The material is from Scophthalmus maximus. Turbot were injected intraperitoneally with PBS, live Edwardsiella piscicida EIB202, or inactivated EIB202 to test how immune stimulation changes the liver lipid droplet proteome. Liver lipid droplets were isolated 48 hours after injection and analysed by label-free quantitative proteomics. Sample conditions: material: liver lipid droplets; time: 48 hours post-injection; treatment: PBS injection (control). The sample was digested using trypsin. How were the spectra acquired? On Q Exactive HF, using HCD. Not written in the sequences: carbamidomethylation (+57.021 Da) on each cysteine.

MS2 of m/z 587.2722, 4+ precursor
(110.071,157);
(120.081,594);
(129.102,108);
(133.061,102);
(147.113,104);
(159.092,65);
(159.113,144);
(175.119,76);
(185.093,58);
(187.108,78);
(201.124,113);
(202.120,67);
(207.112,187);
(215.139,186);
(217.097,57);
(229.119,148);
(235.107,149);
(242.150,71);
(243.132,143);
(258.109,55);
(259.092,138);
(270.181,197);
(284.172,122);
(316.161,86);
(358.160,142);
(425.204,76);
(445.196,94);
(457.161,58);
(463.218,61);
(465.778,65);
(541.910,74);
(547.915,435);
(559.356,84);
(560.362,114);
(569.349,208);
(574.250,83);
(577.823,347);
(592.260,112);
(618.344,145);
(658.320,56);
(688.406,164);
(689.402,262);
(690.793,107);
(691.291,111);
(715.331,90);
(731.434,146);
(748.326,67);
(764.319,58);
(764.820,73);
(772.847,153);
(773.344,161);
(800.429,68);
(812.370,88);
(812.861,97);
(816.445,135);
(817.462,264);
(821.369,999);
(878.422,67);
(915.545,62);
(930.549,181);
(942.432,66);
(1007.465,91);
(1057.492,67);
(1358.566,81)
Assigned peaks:
y1: 147.113
y2: 284.172
y8: 1057.492
y11 2+: 715.331
y12 2+: 772.847
y13 2+: 821.369
y13 3+: 547.915
y15 2+: 942.432
b2: 235.107
b4: 463.218
b5: 592.260
y1-H2O: 129.102
y13-H2O 2+: 812.370
y13-NH3 2+: 812.861
b2-H2O: 217.097
b5-H2O: 574.250
a2: 207.112
internal SV-CO: 159.113
internal SV: 187.108
internal VE-CO: 201.124
internal EI-CO: 215.139
internal VE: 229.119
internal EI: 243.132
internal EE: 259.092
internal VEE: 358.160
Imm-H: 110.071
Imm-F: 120.081
Imm-W: 159.092
y12 2+ M+1: 773.344
Leading candidate: FSVEEIPDDEKECANWLHK
Certainty: confident
PTMs: only the fixed ones
Molecular formula: C103H152N26O35S
Precursor mass error: -1.6 ppm
Protein's organism: Scophthalmus maximus
Precursor neutral mass: 2345.060 Da
Order taken from the database: F1-S2, V3-E4, D9-K11, E12-L17